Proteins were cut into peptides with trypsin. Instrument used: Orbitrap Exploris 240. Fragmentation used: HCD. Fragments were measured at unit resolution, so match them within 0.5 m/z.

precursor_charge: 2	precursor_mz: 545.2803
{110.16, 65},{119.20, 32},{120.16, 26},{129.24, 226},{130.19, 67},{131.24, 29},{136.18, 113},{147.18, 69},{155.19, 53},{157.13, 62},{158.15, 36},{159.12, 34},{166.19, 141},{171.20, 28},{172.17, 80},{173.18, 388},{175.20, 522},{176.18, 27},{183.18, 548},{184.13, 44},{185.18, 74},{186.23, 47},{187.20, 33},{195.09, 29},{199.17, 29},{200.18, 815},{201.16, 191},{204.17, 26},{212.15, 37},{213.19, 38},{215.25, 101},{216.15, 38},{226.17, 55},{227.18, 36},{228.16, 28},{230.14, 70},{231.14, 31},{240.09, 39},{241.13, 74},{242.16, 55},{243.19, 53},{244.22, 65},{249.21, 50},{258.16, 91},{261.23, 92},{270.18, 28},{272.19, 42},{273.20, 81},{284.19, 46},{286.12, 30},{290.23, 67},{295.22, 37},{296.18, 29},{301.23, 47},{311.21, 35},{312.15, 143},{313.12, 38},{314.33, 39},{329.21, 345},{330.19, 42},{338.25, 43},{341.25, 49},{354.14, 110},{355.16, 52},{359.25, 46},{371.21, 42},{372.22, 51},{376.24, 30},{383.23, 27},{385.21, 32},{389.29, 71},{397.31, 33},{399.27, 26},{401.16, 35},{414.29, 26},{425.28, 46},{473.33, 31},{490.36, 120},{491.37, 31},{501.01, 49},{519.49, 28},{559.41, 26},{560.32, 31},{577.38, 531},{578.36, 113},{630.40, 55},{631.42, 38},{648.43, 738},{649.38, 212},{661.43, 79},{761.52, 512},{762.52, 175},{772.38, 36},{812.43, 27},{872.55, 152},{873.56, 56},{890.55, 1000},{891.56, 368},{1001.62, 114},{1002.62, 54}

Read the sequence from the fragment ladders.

Taking the precursor at m/z 545.2803 with its charge of 2+, we get a neutral mass of 1088.546 Da.

The y series is read from the C-terminus and starts from water plus a proton (19.018):
y1 175.20: +156.18 = R
y2 290.23: +115.03 = D
y3 389.29: +99.06 = V
y4 490.36: +101.07 = T
y5 577.38: +87.02 = S
y6 648.43: +71.05 = A
y7 761.52: +113.09 = L/I
y8 890.55: +129.03 = E
Subtract the last y ion from the whole peptide (MH+): 199.00 = maybe A + K/Q; order not shown

The b ions, taken from the N-terminus, build up from a proton (1.007):
b2 200.18: +199.17 = maybe A + K/Q; order not shown
b3 329.21: +129.03 = E

Partial sequence: (199.17 Da)ELASTVDR. L is written for L/I.

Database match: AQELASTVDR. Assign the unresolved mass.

Gap 199.17 -> AQ (199.096)
Total: 1088.546 Da calculated, 1088.546 Da from the precursor.

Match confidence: 0.99
Fragment ions: 172.17 is a2; 175.20 is y1; 183.18 is b2-NH3; 200.18 is b2; 272.19 is y2-H2O; 273.20 is y2-NH3; 290.23 is y2; 301.23 is a3; 311.21 is b3-H2O; 312.15 is b3-NH3; 329.21 is b3; 389.29 is y3; 414.29 is a4; 425.28 is b4-NH3; 473.33 is y4-NH3; 490.36 is y4; 491.37 is y4 isotope; 559.41 is y5-H2O; 560.32 is y5-NH3; 577.38 is y5; 578.36 is y5 isotope; 630.40 is y6-H2O; 648.43 is y6; 649.38 is y6 isotope; 761.52 is y7; 762.52 is y7 isotope; 872.55 is y8-H2O; 890.55 is y8; 891.56 is y8 isotope; 1001.62 is y9-NH3; 1002.62 is y9-NH3 isotope